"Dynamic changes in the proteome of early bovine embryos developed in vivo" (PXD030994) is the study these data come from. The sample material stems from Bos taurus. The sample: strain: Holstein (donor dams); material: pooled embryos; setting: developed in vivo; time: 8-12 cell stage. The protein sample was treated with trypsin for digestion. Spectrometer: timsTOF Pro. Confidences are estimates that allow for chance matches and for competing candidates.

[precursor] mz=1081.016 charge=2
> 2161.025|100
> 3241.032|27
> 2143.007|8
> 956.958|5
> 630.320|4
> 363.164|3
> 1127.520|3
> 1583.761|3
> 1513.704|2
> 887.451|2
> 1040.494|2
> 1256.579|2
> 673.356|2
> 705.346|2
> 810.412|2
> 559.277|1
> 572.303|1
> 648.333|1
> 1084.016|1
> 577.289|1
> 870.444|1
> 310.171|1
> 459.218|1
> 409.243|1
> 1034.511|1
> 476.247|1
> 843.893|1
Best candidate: TFNLTAGSLESTEHTYVYK
Estimated confidence: 99%
Modifications: none
Formula: C97H145N23O33
Calculated mass: 2160.0375 Da
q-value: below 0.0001
Protein's organism: Bos taurus
Assigned peaks:
310.17,y2
363.16,b3
409.24,y3
459.22,b4-NH3
476.25,b4
559.28,b5-H2O
572.30,y4
577.29,b5
630.32,b6-H2O
648.33,b6
673.36,y5
705.35,b7
810.41,y6
887.45,b9-H2O
956.96,y17^2
1034.51,b10
1040.49,y8
1127.52,y9
1256.58,y10
1513.70,y13
2161.03,parent